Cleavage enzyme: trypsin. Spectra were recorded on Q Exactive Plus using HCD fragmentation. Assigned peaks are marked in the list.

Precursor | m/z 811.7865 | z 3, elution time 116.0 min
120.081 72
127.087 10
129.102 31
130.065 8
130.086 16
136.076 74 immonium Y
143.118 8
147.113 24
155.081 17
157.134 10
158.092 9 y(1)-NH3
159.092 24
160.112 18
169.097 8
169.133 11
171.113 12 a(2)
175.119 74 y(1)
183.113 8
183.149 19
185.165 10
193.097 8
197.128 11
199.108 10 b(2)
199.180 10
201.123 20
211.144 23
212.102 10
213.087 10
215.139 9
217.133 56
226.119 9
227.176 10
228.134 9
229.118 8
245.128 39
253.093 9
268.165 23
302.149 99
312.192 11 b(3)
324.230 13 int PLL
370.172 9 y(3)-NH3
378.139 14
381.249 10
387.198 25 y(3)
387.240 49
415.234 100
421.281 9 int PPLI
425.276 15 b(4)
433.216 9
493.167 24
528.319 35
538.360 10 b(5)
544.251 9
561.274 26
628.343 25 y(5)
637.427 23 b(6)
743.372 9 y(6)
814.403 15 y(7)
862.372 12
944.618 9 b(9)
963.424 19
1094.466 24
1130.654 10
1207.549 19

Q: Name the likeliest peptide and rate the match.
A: TPLLIVPPLINGYEVADLQPDR [very strong]

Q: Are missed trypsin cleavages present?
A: No.

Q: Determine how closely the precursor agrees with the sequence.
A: theoretical_mz=811.7844; error=+2.5 ppm.